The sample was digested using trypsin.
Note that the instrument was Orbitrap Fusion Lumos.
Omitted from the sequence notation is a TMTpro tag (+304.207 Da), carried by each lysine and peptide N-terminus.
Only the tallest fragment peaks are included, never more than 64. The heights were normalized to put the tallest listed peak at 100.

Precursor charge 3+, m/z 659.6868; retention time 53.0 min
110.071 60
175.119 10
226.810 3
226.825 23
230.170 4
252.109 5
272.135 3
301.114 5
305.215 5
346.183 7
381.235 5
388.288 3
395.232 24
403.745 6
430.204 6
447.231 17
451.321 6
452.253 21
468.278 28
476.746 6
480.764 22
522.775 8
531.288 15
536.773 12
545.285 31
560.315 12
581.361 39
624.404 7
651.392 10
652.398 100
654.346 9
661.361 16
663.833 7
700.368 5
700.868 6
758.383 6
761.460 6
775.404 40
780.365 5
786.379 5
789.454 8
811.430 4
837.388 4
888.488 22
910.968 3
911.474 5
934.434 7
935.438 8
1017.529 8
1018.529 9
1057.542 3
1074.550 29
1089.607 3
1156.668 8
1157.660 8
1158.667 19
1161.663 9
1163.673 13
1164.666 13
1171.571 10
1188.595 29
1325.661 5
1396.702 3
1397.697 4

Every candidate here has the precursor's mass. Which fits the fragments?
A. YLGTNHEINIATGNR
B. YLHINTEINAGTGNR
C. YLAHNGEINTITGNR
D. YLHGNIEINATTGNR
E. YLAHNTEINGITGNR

Answer: C

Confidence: confident, 99%
Fragment matches: 110.071: immonium H | 175.119: y1 | 252.109: internal HN | 272.135: y2-NH3 | 301.114: internal NGE | 305.215: tag ion | 346.183: y3 | 395.232: b4 2+ | 430.204: y4-NH3 | 447.231: y4 | 452.253: b5 2+ | 468.278: b1 | 480.764: b6 2+ | 536.773: b7-NH3 2+ | 545.285: b7 2+ | 560.315: y5 | 581.361: b2 | 624.404: a3 | 652.398: b3 | 661.361: y6 | 700.368: b10-H2O 2+ | 700.868: b10-H2O 2+ 13C | 758.383: y7-NH3 | 761.460: a4 | 775.404: y7 | 789.454: b4 | 888.488: y8 | 1017.529: y9 | 1018.529: y9 13C | 1074.550: y10 | 1171.571: y11-NH3 | 1188.595: y11 | 1325.661: y12 | 1396.702: y13 | 1397.697: y13 13C